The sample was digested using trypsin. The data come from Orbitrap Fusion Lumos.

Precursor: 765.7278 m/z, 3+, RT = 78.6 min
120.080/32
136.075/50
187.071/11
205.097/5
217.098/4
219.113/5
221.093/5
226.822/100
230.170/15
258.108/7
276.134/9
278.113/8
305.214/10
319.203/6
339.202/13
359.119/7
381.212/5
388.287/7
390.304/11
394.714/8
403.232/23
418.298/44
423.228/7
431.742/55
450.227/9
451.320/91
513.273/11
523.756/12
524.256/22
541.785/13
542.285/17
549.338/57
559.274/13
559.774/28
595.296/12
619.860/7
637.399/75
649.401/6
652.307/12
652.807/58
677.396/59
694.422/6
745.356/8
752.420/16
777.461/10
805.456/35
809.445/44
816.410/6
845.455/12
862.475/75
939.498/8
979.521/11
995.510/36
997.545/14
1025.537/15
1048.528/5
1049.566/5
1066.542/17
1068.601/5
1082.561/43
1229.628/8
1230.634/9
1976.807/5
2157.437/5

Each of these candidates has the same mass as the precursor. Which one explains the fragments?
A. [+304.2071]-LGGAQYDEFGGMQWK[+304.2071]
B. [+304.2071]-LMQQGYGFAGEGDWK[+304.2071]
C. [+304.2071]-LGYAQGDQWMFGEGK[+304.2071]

B fits best. Matched b and y ions: 4 for A, 15 for B and 2 for C.

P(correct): 99%
What each peak is: [(120.080, "Imm-F"), (136.075, "Imm-Y"), (187.071, "int(GE)"), (205.097, "int(GF)"), (219.113, "int(FA)"), (221.093, "int(GY)"), (258.108, "int(AGE)"), (276.134, "int(GFA)"), (278.113, "int(GYG)"), (305.214, "intact tag"), (319.203, "y(2)²⁺"), (359.119, "int(GEGD)"), (390.304, "a(1)"), (418.298, "b(1)"), (451.320, "y(1)"), (549.338, "b(2)"), (637.399, "y(2)"), (649.401, "a(3)"), (677.396, "b(3)"), (752.420, "y(3)"), (777.461, "a(4)"), (805.456, "b(4)"), (809.445, "y(4)"), (845.455, "b(5)-NH3"), (862.475, "b(5)"), (995.510, "y(6)"), (997.545, "a(6)"), (1025.537, "b(6)"), (1048.528, "y(7)-H2O"), (1066.542, "y(7)"), (1082.561, "b(7)"), (1229.628, "b(8)"), (1230.634, "b(8) 13C")]